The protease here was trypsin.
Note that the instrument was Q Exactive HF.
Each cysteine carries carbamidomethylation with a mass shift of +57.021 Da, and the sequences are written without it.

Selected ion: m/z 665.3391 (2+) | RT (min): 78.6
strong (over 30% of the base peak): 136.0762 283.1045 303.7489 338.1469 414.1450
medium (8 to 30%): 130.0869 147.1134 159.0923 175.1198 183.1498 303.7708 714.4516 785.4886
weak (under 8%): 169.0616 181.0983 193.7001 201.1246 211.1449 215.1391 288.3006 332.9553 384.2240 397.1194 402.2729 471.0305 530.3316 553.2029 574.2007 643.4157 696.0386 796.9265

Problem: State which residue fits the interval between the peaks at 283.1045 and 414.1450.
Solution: The residue matching the gap of 131.0405 is methionine (M), residue mass 131.0405.

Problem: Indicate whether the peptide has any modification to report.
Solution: Yes. Modification list: cyclisation to pyroglutamate on the N-terminus.

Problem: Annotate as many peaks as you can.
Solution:
147.11 → y1+ +K
402.27 → y4+ +AAL
530.33 → y5+ +Q
643.42 → y6+ +L
714.45 → y7+ +A
785.49 → y8+ +A
169.06 → b2+ +(pyro)-QG
283.10 → b3+ +N
414.15 → b4+ +M
130.09 → y1-NH3+
397.12 → b4-NH3+
384.22 → internal AALQ

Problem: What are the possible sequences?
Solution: (pyro)-QGNMMAALQAALK
Posterior probability: 99%

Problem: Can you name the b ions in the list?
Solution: b2, b3 and b4.

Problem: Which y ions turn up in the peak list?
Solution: y1, y4, y5, y6, y7 and y8.

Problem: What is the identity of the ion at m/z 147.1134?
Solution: Assignment for m/z 147.1134: y1+, i.e. the last residue (K), charge 1+.